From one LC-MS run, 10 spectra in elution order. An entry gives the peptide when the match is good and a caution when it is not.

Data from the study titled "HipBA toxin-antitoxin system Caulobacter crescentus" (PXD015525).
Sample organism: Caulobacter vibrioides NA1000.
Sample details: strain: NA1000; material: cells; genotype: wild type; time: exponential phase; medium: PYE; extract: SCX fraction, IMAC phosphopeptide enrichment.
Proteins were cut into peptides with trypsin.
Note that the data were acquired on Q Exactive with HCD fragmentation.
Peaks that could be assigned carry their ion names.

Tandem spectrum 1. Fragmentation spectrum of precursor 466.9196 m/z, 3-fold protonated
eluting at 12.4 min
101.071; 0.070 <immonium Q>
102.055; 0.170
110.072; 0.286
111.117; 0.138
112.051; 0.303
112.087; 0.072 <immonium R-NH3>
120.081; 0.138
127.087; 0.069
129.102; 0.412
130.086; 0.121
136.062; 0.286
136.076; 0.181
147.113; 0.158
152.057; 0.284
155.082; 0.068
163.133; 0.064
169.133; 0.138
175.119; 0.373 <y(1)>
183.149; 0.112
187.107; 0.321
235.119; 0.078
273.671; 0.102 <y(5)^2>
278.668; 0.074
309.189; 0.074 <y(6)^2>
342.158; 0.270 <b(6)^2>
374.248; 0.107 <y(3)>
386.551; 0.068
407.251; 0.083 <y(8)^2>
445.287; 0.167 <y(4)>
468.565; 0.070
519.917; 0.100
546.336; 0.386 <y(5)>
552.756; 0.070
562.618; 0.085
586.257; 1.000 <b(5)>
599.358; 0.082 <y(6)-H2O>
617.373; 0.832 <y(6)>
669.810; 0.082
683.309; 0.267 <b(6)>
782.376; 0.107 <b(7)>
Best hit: [+27.9949]-RQASDPVATAAKR
Estimated probability: 65%
Runners-up: none found

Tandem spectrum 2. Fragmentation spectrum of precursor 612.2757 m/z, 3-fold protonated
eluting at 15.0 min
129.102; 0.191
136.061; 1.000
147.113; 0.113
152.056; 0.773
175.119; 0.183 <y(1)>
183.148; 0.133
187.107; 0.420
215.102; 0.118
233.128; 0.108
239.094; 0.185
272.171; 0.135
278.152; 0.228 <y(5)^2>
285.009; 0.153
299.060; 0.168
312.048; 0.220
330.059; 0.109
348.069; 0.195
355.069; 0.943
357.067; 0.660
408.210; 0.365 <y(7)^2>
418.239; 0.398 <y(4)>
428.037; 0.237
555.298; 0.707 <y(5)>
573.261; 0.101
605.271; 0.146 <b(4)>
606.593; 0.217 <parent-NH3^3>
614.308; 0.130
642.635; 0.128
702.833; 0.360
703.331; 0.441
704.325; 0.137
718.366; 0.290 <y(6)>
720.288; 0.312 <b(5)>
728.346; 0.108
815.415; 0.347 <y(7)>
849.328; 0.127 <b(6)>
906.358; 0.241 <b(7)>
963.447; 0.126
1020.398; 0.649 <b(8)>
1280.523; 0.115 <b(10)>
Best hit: [+27.9949]-QRYEDEGNPYHATAR
Estimated probability: 85%
Runners-up: none found
Precursor mass error: +1.2 ppm | Matched intensity: 37% | Order taken from the database: Q1-E4, A12-A14

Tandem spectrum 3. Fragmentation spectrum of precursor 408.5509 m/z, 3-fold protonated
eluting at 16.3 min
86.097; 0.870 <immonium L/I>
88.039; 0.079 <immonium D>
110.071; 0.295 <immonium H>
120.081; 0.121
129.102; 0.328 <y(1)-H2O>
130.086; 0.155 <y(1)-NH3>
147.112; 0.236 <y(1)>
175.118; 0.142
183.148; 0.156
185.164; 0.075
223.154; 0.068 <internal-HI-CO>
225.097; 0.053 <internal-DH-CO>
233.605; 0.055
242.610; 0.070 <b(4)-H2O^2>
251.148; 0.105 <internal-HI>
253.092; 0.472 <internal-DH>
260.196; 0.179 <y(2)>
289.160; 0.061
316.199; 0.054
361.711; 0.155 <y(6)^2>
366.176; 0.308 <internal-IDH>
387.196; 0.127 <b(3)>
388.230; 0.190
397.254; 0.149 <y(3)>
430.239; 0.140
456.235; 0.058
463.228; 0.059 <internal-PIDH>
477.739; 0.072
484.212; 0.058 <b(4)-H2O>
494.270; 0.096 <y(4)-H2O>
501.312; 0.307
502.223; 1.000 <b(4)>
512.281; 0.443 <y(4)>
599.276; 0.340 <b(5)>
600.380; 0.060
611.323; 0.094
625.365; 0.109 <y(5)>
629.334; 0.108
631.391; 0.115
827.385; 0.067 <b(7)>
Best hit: [+27.9949]-TTRDPIDHIK
Estimated probability: 85%
Runners-up: none found
Precursor mass error: +0.2 ppm | Matched intensity: 76% | Order taken from the database: T1-R3

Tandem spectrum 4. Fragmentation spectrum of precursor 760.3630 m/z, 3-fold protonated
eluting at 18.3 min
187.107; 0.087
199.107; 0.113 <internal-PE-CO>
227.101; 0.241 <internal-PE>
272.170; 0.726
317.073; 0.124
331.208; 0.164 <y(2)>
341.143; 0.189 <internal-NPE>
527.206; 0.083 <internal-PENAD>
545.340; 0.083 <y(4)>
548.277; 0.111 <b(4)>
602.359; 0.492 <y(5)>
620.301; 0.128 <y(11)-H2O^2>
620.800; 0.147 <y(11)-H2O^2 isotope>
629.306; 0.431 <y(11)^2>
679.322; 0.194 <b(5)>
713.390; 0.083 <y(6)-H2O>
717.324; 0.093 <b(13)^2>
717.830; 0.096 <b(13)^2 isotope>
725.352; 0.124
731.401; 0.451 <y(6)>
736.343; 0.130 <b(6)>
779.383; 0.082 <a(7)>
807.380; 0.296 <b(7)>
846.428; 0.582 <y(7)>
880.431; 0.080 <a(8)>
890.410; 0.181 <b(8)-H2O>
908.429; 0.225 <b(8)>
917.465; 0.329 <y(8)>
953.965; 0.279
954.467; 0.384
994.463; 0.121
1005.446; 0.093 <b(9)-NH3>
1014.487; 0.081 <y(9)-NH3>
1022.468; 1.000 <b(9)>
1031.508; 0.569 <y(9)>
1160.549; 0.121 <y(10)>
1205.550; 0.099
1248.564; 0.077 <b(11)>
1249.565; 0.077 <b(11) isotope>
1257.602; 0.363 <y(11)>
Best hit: YREVMGATNPENADEGTIRK[+27.9949]
Estimated probability: 45%
Runners-up: YREVMGATNPENADEGT[+27.9949]IRK (35%)

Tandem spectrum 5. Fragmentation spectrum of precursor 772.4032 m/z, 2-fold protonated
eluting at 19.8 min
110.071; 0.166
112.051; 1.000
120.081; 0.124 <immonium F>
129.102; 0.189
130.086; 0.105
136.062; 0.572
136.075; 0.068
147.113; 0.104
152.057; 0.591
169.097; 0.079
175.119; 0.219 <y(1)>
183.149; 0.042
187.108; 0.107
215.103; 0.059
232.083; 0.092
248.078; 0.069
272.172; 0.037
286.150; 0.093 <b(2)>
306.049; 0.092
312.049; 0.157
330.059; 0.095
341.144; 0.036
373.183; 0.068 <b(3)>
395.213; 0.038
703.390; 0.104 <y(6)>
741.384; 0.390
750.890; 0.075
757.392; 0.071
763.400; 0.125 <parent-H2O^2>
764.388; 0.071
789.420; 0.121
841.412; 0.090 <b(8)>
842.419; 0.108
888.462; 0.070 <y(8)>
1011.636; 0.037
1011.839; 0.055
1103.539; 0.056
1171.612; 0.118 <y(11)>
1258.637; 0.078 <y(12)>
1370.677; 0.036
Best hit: [+27.9949]-TRSPSVANPNVAFR
Estimated probability: 35%
Runners-up: none found

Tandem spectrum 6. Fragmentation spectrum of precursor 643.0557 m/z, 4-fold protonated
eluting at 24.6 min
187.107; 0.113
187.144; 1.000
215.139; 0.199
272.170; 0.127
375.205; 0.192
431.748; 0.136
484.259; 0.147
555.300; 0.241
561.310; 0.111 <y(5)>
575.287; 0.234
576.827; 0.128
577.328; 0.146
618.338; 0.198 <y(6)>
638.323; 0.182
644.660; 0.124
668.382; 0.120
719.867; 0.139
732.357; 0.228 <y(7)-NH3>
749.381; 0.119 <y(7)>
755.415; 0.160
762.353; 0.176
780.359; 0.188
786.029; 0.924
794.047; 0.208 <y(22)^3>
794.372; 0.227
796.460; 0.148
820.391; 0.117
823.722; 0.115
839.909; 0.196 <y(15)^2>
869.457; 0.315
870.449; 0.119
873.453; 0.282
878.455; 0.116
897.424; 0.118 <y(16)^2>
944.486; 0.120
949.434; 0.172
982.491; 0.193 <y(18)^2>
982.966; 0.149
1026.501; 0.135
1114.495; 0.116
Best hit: STGEVMGLDWKRDGETGMGPAFAR via the M+1 peak
Estimated probability: 90%
Runners-up: none found
Matched intensity: 17% | Order taken from the database: S1-T2, G3-M6, G7-L8, W10-G17, P20-R24

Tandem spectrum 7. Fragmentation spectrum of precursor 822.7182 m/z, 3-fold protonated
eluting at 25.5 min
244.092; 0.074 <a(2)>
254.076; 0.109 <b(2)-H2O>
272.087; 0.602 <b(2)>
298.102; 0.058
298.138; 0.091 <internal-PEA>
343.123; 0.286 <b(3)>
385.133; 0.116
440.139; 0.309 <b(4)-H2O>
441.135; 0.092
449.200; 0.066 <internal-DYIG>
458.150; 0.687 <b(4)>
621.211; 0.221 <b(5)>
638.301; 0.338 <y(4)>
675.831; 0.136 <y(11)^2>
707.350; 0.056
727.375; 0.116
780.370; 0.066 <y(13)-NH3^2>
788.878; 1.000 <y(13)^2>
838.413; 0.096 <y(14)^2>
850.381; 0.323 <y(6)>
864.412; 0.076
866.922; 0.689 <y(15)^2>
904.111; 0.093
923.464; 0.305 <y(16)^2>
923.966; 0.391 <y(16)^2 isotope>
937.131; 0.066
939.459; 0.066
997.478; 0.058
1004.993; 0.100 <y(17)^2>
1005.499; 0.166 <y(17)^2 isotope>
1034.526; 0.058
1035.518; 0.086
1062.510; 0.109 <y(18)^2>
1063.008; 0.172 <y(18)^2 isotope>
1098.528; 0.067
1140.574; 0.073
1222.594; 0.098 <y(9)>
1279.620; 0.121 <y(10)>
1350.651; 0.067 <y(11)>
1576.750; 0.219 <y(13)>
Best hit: [+27.9949]-DQADYIGVPEAGPFKPDHYRY
Estimated probability: 85%
Runners-up: none found
Precursor mass error: +1.6 ppm | Matched intensity: 86% | Order taken from the database: D1-Q2, P9-E10, P13-K15, P16-D17, H18-Y21

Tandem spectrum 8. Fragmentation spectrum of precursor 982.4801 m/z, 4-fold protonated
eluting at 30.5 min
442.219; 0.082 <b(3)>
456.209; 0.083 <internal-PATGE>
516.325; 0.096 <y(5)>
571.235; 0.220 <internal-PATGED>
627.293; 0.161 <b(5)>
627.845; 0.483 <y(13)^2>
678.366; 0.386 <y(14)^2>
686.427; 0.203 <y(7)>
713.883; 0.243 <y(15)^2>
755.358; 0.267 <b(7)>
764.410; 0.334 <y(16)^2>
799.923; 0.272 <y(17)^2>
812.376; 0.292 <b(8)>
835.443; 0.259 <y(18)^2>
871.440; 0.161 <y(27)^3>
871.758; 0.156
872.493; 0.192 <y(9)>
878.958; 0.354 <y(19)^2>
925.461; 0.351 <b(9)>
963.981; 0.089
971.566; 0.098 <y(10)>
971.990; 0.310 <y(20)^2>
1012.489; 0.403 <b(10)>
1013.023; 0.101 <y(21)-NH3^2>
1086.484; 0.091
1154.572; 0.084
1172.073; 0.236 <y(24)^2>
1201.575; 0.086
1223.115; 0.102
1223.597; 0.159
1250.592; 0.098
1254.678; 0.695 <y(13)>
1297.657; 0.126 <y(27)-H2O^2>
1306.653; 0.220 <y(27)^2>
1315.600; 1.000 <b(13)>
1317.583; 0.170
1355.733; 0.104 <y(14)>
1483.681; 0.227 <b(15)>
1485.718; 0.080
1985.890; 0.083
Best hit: [+27.9949]-WRAGQGAGLSSTDPATGEDVWSAATATPADVADAVAAARK
Estimated probability: 90%
Runners-up: none found
Precursor mass error: +2.1 ppm | Matched intensity: 87% | Order taken from the database: W1-A3, G4-Q5, G6-A7, S11-D13, P14-A15, G17-V20, P28-D30, A32-D33, A34-V35, A36-K40

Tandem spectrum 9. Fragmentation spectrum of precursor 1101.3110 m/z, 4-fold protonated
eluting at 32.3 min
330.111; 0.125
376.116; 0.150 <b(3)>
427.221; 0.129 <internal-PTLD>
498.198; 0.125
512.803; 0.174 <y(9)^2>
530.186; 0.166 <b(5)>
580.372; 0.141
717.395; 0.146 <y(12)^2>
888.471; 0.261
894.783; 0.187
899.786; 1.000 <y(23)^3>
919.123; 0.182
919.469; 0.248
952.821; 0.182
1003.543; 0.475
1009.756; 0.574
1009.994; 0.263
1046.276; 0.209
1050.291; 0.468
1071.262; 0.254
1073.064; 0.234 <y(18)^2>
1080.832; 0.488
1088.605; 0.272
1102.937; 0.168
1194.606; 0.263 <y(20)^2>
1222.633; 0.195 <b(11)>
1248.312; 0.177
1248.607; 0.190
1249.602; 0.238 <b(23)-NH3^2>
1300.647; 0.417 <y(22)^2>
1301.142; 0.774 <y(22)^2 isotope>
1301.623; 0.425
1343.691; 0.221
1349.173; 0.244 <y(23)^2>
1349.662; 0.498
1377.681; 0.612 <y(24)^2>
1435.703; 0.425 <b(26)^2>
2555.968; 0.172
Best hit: [+27.9949]-MDTPGIQIKPLPTLDGPPDNEQEINQVFFDNVRVPVANR
Estimated probability: 30%
Runners-up: none found

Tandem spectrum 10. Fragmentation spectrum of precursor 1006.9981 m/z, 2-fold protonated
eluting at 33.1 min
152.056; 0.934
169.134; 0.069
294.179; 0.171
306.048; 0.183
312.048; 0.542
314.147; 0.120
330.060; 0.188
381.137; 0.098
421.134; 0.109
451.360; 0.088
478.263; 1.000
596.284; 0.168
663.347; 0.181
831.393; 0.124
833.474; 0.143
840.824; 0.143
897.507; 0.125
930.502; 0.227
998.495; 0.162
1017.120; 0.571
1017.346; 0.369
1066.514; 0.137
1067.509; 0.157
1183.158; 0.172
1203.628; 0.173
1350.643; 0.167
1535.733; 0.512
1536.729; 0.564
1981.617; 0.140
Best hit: unidentified